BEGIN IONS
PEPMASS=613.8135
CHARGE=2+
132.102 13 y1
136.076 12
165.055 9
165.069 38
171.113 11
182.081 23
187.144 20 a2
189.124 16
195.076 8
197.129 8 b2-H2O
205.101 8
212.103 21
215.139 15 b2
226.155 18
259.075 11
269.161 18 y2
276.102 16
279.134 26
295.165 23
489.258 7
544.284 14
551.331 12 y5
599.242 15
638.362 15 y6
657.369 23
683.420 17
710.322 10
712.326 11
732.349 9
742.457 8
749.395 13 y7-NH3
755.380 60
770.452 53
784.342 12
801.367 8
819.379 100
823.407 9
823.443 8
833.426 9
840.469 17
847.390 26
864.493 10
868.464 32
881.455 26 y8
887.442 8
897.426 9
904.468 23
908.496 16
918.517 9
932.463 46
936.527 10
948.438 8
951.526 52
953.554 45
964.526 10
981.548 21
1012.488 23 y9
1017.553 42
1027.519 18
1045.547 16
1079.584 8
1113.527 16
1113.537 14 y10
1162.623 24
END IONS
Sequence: ITMDQSGPKHL - probable, 90%
Monoisotopic mass: 1225.6125 Da; Mass error: -0.0 ppm; Matched intensity: 14%; Cleavages seen: 7 of 10; Species: Caenorhabditis elegans; Observed mass: 1225.612 Da; Residues the ladder does not order: D4-Q5, G7-K9
Another precursor seems to contribute: M(+15.99)QSGRKDILY [z=2] - y1 182.081, b2 276.102, y2 295.165, b7 819.379, y7 864.493, b8 932.463, y8 951.526, b9 1045.547, y9 1079.584

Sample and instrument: Sample from Caenorhabditis elegans. Sample conditions: strain: syp-4::ha(ie29); gfp::cosa-1(meIs8); genotype: HA-tagged SYP-4, GFP-tagged COSA-1; material: meiotic nuclei from germline; time: young adult (48 hours after L1); medium: peptone-enriched nematode growth medium with E. coli OP50; treatment: bait: anti-HA antibody (SYP-4::HA); extract: anti-HA immunoprecipitation, in-gel digestion. The protease here was chymotrypsin.